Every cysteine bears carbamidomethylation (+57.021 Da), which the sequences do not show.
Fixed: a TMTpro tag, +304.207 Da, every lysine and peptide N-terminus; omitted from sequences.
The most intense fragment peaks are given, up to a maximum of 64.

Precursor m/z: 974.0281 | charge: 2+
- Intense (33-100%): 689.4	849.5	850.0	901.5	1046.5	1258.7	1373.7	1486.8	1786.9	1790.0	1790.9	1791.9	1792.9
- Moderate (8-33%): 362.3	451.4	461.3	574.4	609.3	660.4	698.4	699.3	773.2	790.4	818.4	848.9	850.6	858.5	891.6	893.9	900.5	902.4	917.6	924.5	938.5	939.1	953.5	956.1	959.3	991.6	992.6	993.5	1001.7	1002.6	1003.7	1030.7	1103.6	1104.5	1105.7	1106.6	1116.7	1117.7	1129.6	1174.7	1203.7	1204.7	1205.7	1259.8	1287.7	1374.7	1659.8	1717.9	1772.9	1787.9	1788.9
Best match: GVIDEVEGALGWELR
Est. probability: 0.99
PTMs: only the fixed ones
Molecular formula: C81[13C]7H140N20[15N]2O27
Calculated monoisotopic mass: 1946.0434 Da
Error: -0.9 ppm
Cleavages seen: 12 of 14
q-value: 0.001
Protein match: DUF3710 domain-containing protein (KY5_5998, A0A291QHM4)
Species: Streptomyces formicae
Observed mass: 1946.042 Da
Specificity: one end was not made by the enzyme
Order taken from the database: G11-E13
Peak identities: y5 at 660.4 | y8 at 901.5 | y8++ at 451.4 | y9 at 1030.7 | y10 at 1129.6 | y11 at 1258.7 | y12 at 1373.7 | y13 at 1486.8 | b1 at 362.3 | b2 at 461.3 | b3 at 574.4 | b4 at 689.4 | b5 at 818.4 | b6 at 917.6 | b7 at 1046.5 | b8 at 1103.6 | b9 at 1174.7 | b10 at 1287.7 | b13 at 1659.8 | b14 at 1772.9 | b6-NH3 at 900.5 | a5 at 790.4 | y8 M+1 at 902.4 | y11 M+1 at 1259.8 | y12 M+1 at 1374.7

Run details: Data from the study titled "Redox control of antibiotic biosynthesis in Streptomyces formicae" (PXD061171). The biological source of the sample is Streptomyces formicae. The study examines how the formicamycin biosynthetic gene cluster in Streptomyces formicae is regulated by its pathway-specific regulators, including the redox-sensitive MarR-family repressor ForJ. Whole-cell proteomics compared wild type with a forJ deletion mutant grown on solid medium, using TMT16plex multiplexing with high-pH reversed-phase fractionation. Conditions of this sample: material: whole-cell biomass; medium: SFM agar; time: 5 days growth. Proteolytic enzyme: trypsin. Acquisition: CID on Orbitrap Eclipse. Fragment m/z values are accurate only to about 0.5.